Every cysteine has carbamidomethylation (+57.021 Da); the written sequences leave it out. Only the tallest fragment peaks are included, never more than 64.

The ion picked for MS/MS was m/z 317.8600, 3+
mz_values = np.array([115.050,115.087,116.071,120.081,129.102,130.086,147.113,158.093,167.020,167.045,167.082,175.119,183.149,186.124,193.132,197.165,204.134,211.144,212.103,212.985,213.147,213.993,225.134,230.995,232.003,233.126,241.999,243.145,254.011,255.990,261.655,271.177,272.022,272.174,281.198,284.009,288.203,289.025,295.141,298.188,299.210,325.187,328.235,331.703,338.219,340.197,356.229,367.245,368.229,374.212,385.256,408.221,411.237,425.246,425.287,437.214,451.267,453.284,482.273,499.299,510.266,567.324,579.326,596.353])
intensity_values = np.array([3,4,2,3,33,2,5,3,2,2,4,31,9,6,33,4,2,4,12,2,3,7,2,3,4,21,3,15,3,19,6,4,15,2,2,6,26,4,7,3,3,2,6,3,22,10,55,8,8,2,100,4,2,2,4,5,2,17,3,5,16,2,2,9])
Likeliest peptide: GGKIPNPIR - 90%
Modifications: none
Bonds covered: 7 of 8
Protein match: Probable ATP-dependent RNA helicase DDX23 (DDX23, Q9BUQ8)
Taxon: Homo sapiens
Peaks accounted for:
- y1, 175.119
- y2, 288.203
- y3, 385.256
- y3^2+, 193.132
- y4, 499.299
- y5, 596.353
- b2, 115.050
- b3, 243.145
- b4, 356.229
- b5, 453.284
- b6, 567.324
- y1-NH3, 158.093
- y2-NH3, 271.177
- y3-H2O, 367.245
- y3-NH3, 368.229
- y4-NH3, 482.273
- y5-NH3, 579.326
- b3-H2O, 225.134
- b4-H2O, 338.219
- a4, 328.235
- a5, 425.287
- internal-IP-CO, 183.149
- internal-GK, 186.124
- internal-IP, 211.144
- internal-PN, 212.103
- internal-GKI, 299.210
- internal-IPN, 325.187

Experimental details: In terms of species, the sample is from Homo sapiens. Proteins were proteolysed with trypsin. Fragmented by HCD.